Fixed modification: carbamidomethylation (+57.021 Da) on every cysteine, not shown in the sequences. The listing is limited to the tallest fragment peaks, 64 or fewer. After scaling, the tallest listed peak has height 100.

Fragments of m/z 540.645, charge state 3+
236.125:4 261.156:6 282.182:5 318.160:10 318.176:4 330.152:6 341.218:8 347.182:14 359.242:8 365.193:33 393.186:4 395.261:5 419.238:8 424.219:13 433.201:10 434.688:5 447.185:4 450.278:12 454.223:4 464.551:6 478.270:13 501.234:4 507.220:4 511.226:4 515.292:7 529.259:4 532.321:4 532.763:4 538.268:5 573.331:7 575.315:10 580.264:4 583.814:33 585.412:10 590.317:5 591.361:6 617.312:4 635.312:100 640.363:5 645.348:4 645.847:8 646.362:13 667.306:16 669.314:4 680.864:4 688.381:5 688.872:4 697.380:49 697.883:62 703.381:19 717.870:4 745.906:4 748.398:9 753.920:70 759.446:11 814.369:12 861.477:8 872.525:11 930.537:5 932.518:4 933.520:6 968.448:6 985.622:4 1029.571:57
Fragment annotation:
| m/z | ion |
|---|---|
| 261.156 | y(3) |
| 282.182 | internal PAL |
| 318.160 | y(6)^2 |
| 341.218 | b(3) |
| 365.193 | internal NIH |
| 395.261 | internal PALL |
| 419.238 | internal IHPA |
| 424.219 | y(4) |
| 515.292 | y(10)^2 |
| 538.268 | y(5) |
| 575.315 | y(11)-NH3^2 |
| 583.814 | y(11)^2 |
| 591.361 | b(5) |
| 635.312 | y(6) |
| 640.363 | y(12)^2 |
| 688.872 | y(13)-NH3^2 |
| 697.380 | y(13)^2 |
| 697.883 | y(13)^2+i |
| 748.398 | y(7) |
| 753.920 | y(14)^2 |
| 759.446 | b(7) |
| 861.477 | y(8) |
| 872.525 | b(8) |
| 932.518 | y(9) |
| 985.622 | b(9) |
| 1029.571 | y(10) |
Proposed peptide: IINIHPALLPNYGGK (99%)
Mods: none; Elemental formula: C76H122N20O19; Explained intensity: 68%; Bond coverage: 12 of 14; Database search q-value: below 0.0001; Observed mass: 1618.913 Da

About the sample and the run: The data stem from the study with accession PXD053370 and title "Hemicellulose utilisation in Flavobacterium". Taxonomy: Flavobacterium sp. F52. Sample details: material: whole cells; medium: minimal A medium with glucose. The peptides result from digestion with trypsin. Instrument: Orbitrap Fusion.